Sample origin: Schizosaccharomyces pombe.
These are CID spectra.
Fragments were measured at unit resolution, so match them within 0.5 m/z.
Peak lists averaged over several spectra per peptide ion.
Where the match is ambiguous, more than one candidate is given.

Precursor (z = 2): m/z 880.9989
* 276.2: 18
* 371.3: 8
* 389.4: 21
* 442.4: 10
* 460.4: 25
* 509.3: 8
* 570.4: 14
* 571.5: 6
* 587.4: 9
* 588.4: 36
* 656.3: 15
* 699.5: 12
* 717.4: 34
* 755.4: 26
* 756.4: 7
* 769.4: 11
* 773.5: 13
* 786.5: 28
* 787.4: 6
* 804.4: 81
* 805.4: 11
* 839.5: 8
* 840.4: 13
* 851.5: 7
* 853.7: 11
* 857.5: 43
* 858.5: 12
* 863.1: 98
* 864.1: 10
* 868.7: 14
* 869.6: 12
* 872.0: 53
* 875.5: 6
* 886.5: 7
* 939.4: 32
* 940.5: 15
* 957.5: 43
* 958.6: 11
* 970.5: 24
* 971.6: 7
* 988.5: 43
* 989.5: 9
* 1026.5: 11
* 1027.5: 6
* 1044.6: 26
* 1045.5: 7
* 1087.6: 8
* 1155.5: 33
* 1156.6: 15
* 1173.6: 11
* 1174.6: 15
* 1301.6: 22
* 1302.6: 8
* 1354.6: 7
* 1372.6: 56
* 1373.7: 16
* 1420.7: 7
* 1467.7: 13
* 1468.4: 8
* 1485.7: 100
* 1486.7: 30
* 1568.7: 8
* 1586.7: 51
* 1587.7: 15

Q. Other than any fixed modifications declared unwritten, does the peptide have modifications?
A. No, none.

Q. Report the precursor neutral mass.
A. The calculation (m/z − 1.00728) × 2 returns 1759.983 Da.

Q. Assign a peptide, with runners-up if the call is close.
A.
1. NIIFVSVLASEQALTR: firm

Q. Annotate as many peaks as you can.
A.
  276.2 y2
  371.3 y3-H2O
  389.4 y3
  460.4 y4
  570.4 b5-NH3 or y5-H2O
  587.4 b5
  588.4 y5
  656.3 b6-H2O
  717.4 y6
  755.4 b7-H2O
  773.5 b7
  786.5 y7-H2O
  804.4 y7
  805.4 y7 13C
  872.0 prec-H2O(2+)
  875.5 y8
  886.5 b8
  939.4 b9-H2O
  957.5 b9
  958.6 b9 13C
  970.5 y9-H2O
  988.5 y9
  989.5 y9 13C
  1026.5 b10-H2O
  1044.6 b10
  1045.5 b10 13C
  1087.6 y10
  1155.5 b11-H2O
  1173.6 b11
  1174.6 y11
  1301.6 b12
  1302.6 b12 13C
  1354.6 b13-H2O
  1372.6 b13
  1373.7 b13 13C
  1420.7 y13
  1467.7 b14-H2O
  1485.7 b14
  1486.7 b14 13C
  1568.7 b15-H2O
  1586.7 b15
  1587.7 b15 13C

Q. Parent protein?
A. Putative uracil phosphoribosyltransferase urg2 (urg2, Q9US43), residues 149 to 164.

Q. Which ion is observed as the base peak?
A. What appears at m/z 1485.7 is b14, namely the first 14 residues (NIIFVSVLASEQAL), charge 1+.